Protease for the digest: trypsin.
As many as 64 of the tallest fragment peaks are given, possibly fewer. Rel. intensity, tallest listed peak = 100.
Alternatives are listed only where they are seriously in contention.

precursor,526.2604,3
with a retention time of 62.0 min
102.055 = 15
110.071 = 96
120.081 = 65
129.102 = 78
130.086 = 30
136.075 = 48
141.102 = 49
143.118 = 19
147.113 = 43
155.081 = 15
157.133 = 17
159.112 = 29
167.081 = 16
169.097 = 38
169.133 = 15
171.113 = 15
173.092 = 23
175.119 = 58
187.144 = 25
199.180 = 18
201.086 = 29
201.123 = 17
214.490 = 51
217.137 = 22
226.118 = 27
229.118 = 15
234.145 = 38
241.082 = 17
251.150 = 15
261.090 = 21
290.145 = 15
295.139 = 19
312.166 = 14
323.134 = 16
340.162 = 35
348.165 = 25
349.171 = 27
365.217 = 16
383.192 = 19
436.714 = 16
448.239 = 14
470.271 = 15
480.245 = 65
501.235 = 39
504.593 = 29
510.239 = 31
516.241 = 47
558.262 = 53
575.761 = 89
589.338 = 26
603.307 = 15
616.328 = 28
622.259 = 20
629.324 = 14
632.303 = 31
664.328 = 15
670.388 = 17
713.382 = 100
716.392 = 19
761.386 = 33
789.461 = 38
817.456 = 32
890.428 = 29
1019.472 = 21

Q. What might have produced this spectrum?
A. EALLMEEGDKNATR
ID confidence: 99%

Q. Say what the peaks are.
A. y10++ = 575.761, y1+ = 175.119, y9-H2O++ = 501.235, y7+ = 761.386, y9++ = 510.239, y11++ = 632.303, y8+ = 890.428, b2+ = 201.086, y5+ = 589.338, a2+ = 173.092, y9+ = 1019.472, y8-H2O++ = 436.714, a1+ = 102.055

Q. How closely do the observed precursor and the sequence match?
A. Taking 526.2594 as the calculated m/z, the error equals +2.0 ppm.

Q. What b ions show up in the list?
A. b2.